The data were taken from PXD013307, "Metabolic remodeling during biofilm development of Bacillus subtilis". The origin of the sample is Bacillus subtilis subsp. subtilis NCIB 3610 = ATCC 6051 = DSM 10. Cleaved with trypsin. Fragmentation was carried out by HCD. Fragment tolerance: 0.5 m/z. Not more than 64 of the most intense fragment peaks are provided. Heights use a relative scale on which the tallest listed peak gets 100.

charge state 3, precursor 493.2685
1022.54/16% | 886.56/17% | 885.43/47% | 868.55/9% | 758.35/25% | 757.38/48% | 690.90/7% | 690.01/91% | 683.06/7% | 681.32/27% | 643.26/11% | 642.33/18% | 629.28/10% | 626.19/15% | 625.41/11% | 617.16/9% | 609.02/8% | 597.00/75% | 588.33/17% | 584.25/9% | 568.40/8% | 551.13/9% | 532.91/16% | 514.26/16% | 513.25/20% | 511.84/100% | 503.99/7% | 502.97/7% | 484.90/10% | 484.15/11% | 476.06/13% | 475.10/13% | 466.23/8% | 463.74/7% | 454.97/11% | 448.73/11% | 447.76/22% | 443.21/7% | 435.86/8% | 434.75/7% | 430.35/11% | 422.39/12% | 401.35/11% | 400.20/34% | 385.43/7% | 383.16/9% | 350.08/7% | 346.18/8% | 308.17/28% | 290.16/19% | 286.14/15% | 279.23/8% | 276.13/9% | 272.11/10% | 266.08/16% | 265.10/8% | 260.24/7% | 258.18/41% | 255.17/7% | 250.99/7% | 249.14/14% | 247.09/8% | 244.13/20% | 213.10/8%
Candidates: {"VWGIHQDELPRK": "99%"}
Mass error: -0.1 ppm | Bonds covered: 9 of 11 | From protein: Assimilatory nitrate reductase catalytic subunit (nasC, P42434) | Location: 384-395 | Protein's organism: Bacillus subtilis | Stretches of unproven order: P10-K12
Peak labels:
258.18  a2
286.14  b2
383.16  y3-NH3
400.20  y3
401.35  y3 iso1
443.21  y7++
511.84  y8++
513.25  y4
568.40  y9++
597.00  y10++
642.33  y5
690.01  y11++
757.38  y6
758.35  y6 iso1
885.43  y7
886.56  y7 iso1
1022.54  y8